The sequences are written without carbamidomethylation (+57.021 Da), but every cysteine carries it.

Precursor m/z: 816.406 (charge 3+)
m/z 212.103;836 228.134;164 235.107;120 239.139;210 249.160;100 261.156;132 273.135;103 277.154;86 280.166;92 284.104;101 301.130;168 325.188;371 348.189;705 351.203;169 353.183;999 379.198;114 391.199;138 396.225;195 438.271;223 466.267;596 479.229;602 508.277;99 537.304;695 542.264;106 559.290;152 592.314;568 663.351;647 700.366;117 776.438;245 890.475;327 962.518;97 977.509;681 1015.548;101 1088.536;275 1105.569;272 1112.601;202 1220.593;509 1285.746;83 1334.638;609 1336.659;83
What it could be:
#1 [Formyl]-IPNLAYINWNDQSNLALMSNK (85%)
Modified residues: formylation on the N-terminus | Theoretical neutral mass: 2446.1951 Da | Intensity explained: 90% | Cleavages seen: 16 of 20 | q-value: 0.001 | Organism: Saccharomyces cerevisiae | Precursor neutral mass: 2446.196 Da | Order taken from the database: I1-P2, I7-W9, N20-K21
Annotated peaks: y2+ = 261.156; y3+ = 348.189; y4+ = 479.229; y5+ = 592.314; y6+ = 663.351; y7+ = 776.438; y8+ = 890.475; y9+ = 977.509; y10+ = 1105.569; y11+ = 1220.593; y12+ = 1334.638; b2+ = 239.139; b3+ = 353.183; b4+ = 466.267; b5+ = 537.304; b6+ = 700.366; y10-NH3+ = 1088.536; a3+ = 325.188; a4+ = 438.271; int PN = 212.103; int NL = 228.134; int AY = 235.107; int YI-CO = 249.160; int NW-CO = 273.135; int YI = 277.154; int NW = 301.130; int YIN = 391.199; int PNLA = 396.225; int PNLAY = 559.290

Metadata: Material from Saccharomyces cerevisiae was analysed. Recorded for this sample: material: affinity pull-down eluate. The proteins had been digested by trypsin. The instrument was Orbitrap Fusion Lumos. Processing: isotope clusters collapsed and converted to charge 1; other peaks left as measured.